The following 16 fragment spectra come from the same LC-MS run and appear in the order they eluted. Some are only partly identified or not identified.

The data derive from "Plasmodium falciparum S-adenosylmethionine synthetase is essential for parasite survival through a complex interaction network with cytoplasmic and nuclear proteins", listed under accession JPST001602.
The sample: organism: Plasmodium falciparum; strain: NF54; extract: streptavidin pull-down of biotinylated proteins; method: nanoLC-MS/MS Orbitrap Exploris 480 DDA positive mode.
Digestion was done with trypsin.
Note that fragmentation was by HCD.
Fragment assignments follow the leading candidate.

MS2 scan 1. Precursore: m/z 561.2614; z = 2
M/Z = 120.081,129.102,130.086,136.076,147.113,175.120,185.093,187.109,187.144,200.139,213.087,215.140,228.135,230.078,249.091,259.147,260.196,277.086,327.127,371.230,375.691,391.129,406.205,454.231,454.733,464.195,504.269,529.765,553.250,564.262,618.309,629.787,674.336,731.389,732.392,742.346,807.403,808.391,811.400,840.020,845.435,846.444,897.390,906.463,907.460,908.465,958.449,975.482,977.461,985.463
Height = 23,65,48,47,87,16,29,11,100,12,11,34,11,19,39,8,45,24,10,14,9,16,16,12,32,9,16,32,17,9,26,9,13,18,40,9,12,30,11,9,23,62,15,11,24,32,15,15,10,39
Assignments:
m/z 147.113: y1
m/z 260.196: y2
m/z 504.269: y4
m/z 618.309: y5
m/z 731.389: y6
m/z 845.435: y7
m/z 277.086: b2
m/z 391.129: b3
m/z 129.102: y1-H2O
m/z 130.086: y1-NH3
m/z 371.230: y3-H2O
m/z 213.087: b2-CH4SO
m/z 249.091: a2
Candidate: M(+15.99)ENLNDELK
How sure: firm
Also possible: none in contention
Chemical formula: C45H76N12O19S

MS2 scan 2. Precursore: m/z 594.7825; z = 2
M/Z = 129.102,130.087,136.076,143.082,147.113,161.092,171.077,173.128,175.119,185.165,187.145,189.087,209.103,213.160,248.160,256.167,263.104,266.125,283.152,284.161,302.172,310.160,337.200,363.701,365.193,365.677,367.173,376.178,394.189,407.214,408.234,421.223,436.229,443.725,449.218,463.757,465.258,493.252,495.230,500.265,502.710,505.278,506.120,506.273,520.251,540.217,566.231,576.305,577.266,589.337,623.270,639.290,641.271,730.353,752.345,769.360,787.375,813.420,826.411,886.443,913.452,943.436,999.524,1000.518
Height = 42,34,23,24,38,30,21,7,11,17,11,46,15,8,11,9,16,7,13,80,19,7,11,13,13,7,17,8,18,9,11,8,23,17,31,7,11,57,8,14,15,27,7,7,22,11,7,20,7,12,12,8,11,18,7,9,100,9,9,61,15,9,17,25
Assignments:
m/z 147.113: y1
m/z 505.278: y4
m/z 826.411: y7
m/z 189.087: b2
m/z 129.102: y1-H2O
m/z 130.087: y1-NH3
m/z 171.077: b2-H2O
m/z 161.092: a2
m/z 136.076: imm(Y)
Candidate: TSSSSYAPNFK
How sure: firm
Also possible: none in contention
Chemical formula: C52H77N13O19

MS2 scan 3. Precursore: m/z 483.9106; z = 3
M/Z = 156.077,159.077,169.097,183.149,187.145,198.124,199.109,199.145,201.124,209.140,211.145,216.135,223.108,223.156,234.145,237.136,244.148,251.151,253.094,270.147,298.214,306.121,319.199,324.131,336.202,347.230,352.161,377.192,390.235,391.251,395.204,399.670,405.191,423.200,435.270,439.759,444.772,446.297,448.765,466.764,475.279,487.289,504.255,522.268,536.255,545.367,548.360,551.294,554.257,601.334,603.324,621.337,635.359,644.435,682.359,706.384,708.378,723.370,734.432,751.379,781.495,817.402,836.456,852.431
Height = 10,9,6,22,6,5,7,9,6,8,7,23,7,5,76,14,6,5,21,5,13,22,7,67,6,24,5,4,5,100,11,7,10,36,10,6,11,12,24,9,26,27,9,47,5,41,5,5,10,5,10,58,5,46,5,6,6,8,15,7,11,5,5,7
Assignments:
m/z 551.294: y4
m/z 817.402: y6
Candidate: INELYEHFQTR
How sure: tentative
Also possible: none in contention
Probable second peptide in the scan: HDTSLKPISVSYNPATAK, charge 4, m/z 483.01; its peaks: b2 253.094, y3 319.199, y4 390.235, y5 487.289, b5 554.257, y6 601.334

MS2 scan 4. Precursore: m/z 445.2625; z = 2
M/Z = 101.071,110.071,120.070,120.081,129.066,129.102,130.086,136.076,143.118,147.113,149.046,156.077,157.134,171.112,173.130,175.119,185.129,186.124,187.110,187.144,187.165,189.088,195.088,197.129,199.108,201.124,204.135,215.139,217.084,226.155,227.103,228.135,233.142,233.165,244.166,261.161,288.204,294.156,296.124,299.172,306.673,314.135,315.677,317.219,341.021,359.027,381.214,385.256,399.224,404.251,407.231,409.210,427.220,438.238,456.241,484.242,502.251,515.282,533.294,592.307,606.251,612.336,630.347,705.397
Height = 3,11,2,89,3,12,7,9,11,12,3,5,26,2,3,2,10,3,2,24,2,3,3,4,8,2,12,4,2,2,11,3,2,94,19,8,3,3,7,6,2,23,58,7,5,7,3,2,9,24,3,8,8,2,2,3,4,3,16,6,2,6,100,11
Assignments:
m/z 147.113: y1
m/z 244.166: y2
m/z 407.231: y3
m/z 592.307: y5
m/z 705.397: y6
m/z 185.129: b2
m/z 129.102: y1-H2O
m/z 130.086: y1-NH3
m/z 226.155: y2-H2O
m/z 157.134: a2
m/z 136.076: imm(Y)
Candidate: ALLNAYPK
How sure: good
Also possible: none in contention
Chemical formula: C42H68N10O11

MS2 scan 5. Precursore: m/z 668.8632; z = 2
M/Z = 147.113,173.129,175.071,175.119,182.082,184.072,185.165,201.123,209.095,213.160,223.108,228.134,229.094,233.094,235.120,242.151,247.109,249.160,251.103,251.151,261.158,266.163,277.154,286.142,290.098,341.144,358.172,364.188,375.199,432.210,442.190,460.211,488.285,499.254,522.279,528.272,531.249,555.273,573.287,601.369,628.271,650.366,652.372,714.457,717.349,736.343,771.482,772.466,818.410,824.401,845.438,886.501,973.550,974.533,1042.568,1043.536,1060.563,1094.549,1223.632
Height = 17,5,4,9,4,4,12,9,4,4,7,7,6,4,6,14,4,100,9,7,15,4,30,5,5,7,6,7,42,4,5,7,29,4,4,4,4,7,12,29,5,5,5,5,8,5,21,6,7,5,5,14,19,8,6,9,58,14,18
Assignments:
m/z 147.113: y1
m/z 261.158: y2
m/z 375.199: y3
m/z 488.285: y4
m/z 601.369: y5
m/z 714.457: y6
m/z 771.482: y7
m/z 886.501: y8
m/z 973.550: y9
m/z 1060.563: y10
m/z 1223.632: y11
m/z 277.154: b2
m/z 364.188: b3
m/z 736.343: b7
m/z 358.172: y3-NH3
m/z 1042.568: y10-H2O
m/z 1043.536: y10-NH3
m/z 522.279: y10-NH3++
m/z 249.160: a2
m/z 175.071: internal SS
m/z 223.108: internal YS-CO
m/z 228.134: internal IN
m/z 229.094: internal NN
m/z 233.094: internal YS-H2O
m/z 251.103: internal YS
m/z 286.142: internal DGI
m/z 290.098: internal SSD
Candidate: IYSSDGILINNK
How sure: firm
Also possible: none in contention
Chemical formula: C59H97N15O20

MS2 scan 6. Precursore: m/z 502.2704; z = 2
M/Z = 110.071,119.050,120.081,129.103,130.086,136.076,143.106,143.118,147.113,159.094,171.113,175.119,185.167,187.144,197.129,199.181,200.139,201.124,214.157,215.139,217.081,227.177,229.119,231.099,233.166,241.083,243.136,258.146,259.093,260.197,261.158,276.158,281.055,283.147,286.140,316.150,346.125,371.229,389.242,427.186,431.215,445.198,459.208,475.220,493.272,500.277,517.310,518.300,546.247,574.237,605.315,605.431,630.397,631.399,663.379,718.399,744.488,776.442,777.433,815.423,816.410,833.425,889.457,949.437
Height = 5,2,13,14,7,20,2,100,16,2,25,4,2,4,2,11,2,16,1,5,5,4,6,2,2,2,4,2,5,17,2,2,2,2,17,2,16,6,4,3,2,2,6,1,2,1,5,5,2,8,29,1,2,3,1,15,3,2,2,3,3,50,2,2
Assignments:
m/z 147.113: y1
m/z 260.197: y2
m/z 389.242: y3
m/z 605.315: y5
m/z 718.399: y6
m/z 833.425: y7
m/z 171.113: b2
m/z 286.140: b3
m/z 129.103: y1-H2O
m/z 130.086: y1-NH3
m/z 371.229: y3-H2O
m/z 500.277: y4-H2O
m/z 815.423: y7-H2O
m/z 143.118: a2
m/z 258.146: a3
m/z 201.124: internal IS
m/z 215.139: internal EI-CO
m/z 217.081: internal SE
m/z 229.119: internal LD
m/z 231.099: internal EE-CO
m/z 241.083: internal EE-H2O
m/z 243.136: internal EI
m/z 259.093: internal EE
m/z 316.150: internal DIS
m/z 346.125: internal SEE
m/z 459.208: internal ISEE
Candidate: GLDISEEIK
How sure: firm
Also possible: none in contention
Chemical formula: C43H74N10O17

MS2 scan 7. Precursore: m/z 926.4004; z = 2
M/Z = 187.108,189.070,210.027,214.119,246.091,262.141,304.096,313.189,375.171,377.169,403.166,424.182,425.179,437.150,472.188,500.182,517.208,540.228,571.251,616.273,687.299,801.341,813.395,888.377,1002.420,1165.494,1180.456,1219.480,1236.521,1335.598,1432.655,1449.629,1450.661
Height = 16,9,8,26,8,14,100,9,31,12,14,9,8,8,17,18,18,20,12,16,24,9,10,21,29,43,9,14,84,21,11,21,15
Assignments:
m/z 262.141: y2
m/z 377.169: y3
m/z 540.228: y4
m/z 687.299: y5
m/z 801.341: y6
m/z 888.377: y7
m/z 1002.420: y8
m/z 1236.521: y10
m/z 1335.598: y11
m/z 1449.629: y12
m/z 189.070: b2
m/z 304.096: b3
m/z 403.166: b4
m/z 517.208: b5
m/z 616.273: b6
m/z 1165.494: b11
m/z 1219.480: y10-NH3
m/z 500.182: b5-NH3
m/z 375.171: a4
m/z 214.119: internal VN
m/z 313.189: internal VNV
Candidate: MGDVNVAYNSNFYDDK
How sure: firm
Also possible: none in contention
Chemical formula: C80H114N20O29S

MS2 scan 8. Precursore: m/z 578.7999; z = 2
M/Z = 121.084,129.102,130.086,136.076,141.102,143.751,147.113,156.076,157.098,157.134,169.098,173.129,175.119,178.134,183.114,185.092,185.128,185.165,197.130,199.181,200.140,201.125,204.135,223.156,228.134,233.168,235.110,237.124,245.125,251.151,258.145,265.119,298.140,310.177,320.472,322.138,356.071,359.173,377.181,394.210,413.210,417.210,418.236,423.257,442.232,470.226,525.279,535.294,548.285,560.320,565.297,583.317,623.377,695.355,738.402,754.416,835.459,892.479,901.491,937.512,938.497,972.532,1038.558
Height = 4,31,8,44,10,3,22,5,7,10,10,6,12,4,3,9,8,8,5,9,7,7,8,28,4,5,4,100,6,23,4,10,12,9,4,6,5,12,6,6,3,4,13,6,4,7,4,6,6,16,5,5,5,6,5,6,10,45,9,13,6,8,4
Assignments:
m/z 147.113: y1
m/z 310.177: y2
m/z 423.257: y3
m/z 623.377: y5
m/z 738.402: y6
m/z 835.459: y7
m/z 418.236: y7++
m/z 892.479: y8
m/z 265.119: b2
m/z 322.138: b3
m/z 129.102: y1-H2O
m/z 130.086: y1-NH3
m/z 237.124: a2
m/z 173.129: internal SL-CO
m/z 183.114: internal SL-H2O
m/z 201.125: internal SL
m/z 136.076: imm(Y)
Candidate: TYGPDSLIYK
How sure: firm
Also possible: none in contention
Chemical formula: C54H81N11O17

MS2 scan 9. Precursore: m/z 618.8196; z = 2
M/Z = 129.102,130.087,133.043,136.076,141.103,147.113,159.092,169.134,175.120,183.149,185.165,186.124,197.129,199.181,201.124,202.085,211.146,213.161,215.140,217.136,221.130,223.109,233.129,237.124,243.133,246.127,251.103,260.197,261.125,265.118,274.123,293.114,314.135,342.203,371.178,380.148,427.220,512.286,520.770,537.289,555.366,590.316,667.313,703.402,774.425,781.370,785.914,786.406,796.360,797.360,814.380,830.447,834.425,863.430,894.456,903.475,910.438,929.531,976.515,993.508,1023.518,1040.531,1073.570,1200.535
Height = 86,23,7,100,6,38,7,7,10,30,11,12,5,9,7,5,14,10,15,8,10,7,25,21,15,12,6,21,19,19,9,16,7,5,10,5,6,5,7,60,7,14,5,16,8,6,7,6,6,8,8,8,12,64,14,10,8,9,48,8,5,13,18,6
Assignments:
m/z 147.113: y1
m/z 260.197: y2
m/z 590.316: y5
m/z 703.402: y6
m/z 863.430: y7
m/z 976.515: y8
m/z 1073.570: y9
m/z 537.289: y9++
m/z 261.125: b2
m/z 129.102: y1-H2O
m/z 130.087: y1-NH3
m/z 233.129: a2
m/z 183.149: internal PL-CO
m/z 211.146: internal PL
m/z 215.140: internal EI-CO
m/z 243.133: internal EI
m/z 246.127: internal LC(+57.02)-CO
m/z 274.123: internal LC(+57.02)
m/z 371.178: internal PLC(+57.02)
m/z 133.043: imm(C(cam))
m/z 136.076: imm(Y)
Candidate: YPLC(+57.02)INSEIK
How sure: firm
Also possible: none in contention
Chemical formula: C55H89N13O17S

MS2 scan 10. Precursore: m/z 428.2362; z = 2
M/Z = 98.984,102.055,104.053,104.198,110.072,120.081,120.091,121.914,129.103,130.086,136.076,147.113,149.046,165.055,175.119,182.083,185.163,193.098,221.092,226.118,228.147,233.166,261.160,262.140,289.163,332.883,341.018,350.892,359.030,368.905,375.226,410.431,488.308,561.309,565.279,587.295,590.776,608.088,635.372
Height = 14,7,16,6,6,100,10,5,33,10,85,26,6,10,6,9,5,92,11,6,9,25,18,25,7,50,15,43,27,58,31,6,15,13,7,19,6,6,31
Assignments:
m/z 147.113: y1
m/z 262.140: y2
m/z 375.226: y3
m/z 488.308: y4
m/z 635.372: y5
m/z 221.092: b2
m/z 129.103: y1-H2O
m/z 130.086: y1-NH3
m/z 193.098: a2
m/z 233.166: internal FI-CO
m/z 261.160: internal FI
m/z 120.081: imm(F)
m/z 136.076: imm(Y)
Candidate: GYFILDK
How sure: firm
Also possible: none in contention
Chemical formula: C42H62N8O11

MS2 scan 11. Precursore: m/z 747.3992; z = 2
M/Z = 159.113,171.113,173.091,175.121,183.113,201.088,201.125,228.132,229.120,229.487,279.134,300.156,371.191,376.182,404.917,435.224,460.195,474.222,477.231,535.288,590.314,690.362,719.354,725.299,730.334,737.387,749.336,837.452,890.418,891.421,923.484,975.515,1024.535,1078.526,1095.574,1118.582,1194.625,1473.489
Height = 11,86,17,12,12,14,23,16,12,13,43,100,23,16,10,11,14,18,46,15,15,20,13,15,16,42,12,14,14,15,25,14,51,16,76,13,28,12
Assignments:
m/z 376.182: y3
m/z 477.231: y4
m/z 590.314: y5
m/z 737.387: y6
m/z 923.484: y8
m/z 1024.535: y9
m/z 1095.574: y10
m/z 1194.625: y11
m/z 171.113: b2
m/z 300.156: b3
m/z 173.091: internal AT
m/z 201.088: internal AE
m/z 201.125: internal EV-CO
m/z 229.120: internal EV
m/z 371.191: internal AEVA
m/z 435.224: internal TSVF
Candidate: VAEVATSVFITNDK
How sure: firm
Also possible: none in contention
Chemical formula: C66H108N16O23

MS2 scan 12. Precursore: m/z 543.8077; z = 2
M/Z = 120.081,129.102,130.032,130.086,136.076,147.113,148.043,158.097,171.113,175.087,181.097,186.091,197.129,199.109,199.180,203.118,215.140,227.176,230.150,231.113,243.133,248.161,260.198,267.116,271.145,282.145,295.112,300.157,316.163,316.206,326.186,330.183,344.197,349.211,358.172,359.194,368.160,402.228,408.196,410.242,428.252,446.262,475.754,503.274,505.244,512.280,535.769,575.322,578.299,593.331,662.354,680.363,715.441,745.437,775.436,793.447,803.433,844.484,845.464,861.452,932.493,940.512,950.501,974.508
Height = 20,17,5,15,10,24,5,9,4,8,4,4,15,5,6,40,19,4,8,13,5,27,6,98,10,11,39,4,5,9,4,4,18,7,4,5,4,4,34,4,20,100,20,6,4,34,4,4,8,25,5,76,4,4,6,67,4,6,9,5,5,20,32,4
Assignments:
m/z 147.113: y1
m/z 260.198: y2
m/z 715.441: y6
m/z 844.484: y7
m/z 243.133: b2
m/z 940.512: b8
m/z 129.102: y1-H2O
m/z 130.086: y1-NH3
m/z 349.211: y6-H2O++
m/z 215.140: a2
Candidate: EIEDLNLLK
How sure: good
Also possible: none in contention
Chemical formula: C48H83N11O17
Probable second peptide in the scan: M(+15.99)FLSFPTTK, charge 2, m/z 544.28; its peaks: y2 248.161, b2 295.112, b3 408.196, y4 446.262, y5 593.331, y6 680.363, y7 793.447

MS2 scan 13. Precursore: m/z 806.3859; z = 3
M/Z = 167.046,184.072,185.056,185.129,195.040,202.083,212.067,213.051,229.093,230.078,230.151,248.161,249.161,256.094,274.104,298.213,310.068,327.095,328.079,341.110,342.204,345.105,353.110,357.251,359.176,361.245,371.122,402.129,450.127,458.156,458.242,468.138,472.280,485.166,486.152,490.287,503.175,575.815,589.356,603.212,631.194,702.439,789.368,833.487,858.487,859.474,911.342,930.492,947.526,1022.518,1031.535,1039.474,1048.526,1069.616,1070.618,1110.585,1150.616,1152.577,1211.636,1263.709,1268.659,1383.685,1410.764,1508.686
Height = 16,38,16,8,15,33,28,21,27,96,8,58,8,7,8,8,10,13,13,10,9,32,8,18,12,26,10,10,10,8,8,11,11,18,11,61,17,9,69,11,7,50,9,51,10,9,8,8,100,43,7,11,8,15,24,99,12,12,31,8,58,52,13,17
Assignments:
m/z 357.251: y3
m/z 1022.518: y8
m/z 1150.616: y9
m/z 575.815: y9++
m/z 1263.709: y10
m/z 1410.764: y11
m/z 229.093: b2
m/z 212.067: b2-NH3
m/z 341.110: b3-NH3
Candidate: NNEEENNYFIKPYFEEPLK
How sure: good
Also possible: none in contention
Chemical formula: C111H157N25O36

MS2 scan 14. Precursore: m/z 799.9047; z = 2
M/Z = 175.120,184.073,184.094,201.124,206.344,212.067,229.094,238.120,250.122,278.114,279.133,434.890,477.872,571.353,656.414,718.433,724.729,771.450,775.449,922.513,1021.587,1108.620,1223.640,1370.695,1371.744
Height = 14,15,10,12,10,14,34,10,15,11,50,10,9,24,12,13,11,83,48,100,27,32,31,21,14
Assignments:
m/z 175.120: y1
m/z 571.353: y5
m/z 718.433: y6
m/z 775.449: y7
m/z 922.513: y8
m/z 1021.587: y9
m/z 1108.620: y10
m/z 1223.640: y11
m/z 1370.695: y12
m/z 229.094: b2
m/z 212.067: b2-NH3
m/z 201.124: internal SI
Candidate: NNFDSVFGFPSIVR
How sure: firm
Also possible: none in contention
Chemical formula: C74H107N19O21

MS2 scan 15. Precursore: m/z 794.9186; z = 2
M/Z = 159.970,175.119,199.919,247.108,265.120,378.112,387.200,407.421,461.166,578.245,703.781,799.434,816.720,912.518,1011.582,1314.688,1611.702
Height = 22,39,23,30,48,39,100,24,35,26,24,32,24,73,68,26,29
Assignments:
m/z 175.119: y1
m/z 387.200: y3
m/z 799.434: y7
m/z 912.518: y8
m/z 1011.582: y9
m/z 578.245: b5
m/z 461.166: b4-H2O
m/z 265.120: a2
Candidate: EYADVVIAILDPDR
How sure: good
Also possible: none in contention
Chemical formula: C71H113N17O24

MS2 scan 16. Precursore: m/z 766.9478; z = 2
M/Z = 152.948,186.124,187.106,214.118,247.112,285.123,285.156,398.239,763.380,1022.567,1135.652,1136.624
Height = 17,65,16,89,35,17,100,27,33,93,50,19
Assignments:
m/z 1022.567: y8
m/z 1135.652: y9
m/z 214.118: b2
m/z 285.156: b3
m/z 398.239: b4
m/z 186.124: a2
m/z 763.380: internal PYFQNL
Candidate: NVAILPYFQNLLK
How sure: good
Also possible: none in contention
Chemical formula: C74H117N17O18